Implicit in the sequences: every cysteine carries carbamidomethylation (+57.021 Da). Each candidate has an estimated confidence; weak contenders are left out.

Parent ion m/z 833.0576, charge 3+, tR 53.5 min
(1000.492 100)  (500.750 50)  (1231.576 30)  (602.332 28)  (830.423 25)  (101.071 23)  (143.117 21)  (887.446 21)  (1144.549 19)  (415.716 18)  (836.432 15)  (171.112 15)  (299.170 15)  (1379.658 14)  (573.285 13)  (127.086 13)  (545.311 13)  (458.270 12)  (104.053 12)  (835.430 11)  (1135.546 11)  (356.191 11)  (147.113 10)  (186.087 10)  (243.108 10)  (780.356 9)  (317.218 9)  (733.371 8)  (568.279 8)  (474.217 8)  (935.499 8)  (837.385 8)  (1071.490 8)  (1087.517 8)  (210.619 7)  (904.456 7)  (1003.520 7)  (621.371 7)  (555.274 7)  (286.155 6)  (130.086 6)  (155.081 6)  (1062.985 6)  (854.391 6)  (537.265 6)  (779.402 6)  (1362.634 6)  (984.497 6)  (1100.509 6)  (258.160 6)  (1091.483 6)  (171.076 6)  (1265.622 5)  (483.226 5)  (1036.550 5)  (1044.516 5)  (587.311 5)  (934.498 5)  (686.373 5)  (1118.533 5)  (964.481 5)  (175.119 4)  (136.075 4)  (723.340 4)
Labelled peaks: 147.113 [y1], 317.218 [y3], 545.311 [y5], 602.332 [y6], 733.371 [y7], 830.423 [y8], 415.716 [y8++], 887.446 [y9], 1000.492 [y10], 500.750 [y10++], 1087.517 [y11], 1144.549 [y12], 1231.576 [y13], 1071.490 [y23++], 171.112 [b2], 299.170 [b3], 356.191 [b4], 779.402 [b9], 964.481 [b11], 1135.546 [b13], 130.086 [y1-NH3], 1062.985 [y23-NH3++], 1091.483 [y24-NH3++], 143.117 [a2], 127.086 [internal-GP-CO], 155.081 [internal-GP], 171.076 [internal-P(+15.99)G], 186.087 [internal-QG], 243.108 [internal-QN], 101.071 [imm Q], 104.053 [imm M]
Candidates, best first:
#1 GLQGPPGTAGQNGMSGSP(+15.99)GPMGPMGLK (99%)
Chemical formula: C103H169N31O35S3
Calculated mass: 2496.1559 Da
Explained intensity: 69%
Cleavages seen: 17 of 26
Observed mass: 2496.151 Da

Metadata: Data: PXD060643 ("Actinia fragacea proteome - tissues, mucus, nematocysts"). The sample was taken from Actinia fragacea. Sample conditions: material: nematocysts; extract: SDT buffer protein extract, trypsin digest. Proteolysis was carried out with trypsin. Acquired on Q Exactive HF.